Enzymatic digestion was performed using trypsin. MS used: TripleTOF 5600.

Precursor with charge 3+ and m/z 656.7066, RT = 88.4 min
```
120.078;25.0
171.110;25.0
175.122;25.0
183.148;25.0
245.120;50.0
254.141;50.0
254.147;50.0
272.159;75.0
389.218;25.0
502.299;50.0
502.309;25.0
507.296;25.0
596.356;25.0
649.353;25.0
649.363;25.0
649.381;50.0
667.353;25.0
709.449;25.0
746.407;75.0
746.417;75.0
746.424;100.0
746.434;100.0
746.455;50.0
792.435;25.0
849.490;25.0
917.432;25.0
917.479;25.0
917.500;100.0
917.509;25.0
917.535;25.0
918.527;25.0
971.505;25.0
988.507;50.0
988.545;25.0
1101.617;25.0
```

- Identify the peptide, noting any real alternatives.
  1) VATLPLGSGALAGNPFLVDR, probability 99%

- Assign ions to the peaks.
  * 120.078 = immonium F
* 171.110 = b2
* 175.122 = y1
* 254.147 = b3-H2O
* 272.159 = b3
* 389.218 = y3
* 502.299 = y4
* 649.363 = y5
* 746.417 = y6
* 792.435 = y16²⁺
* 849.490 = b10-H2O
* 917.479 = y8
* 971.505 = y9-NH3
* 988.507 = y9
* 1101.617 = y10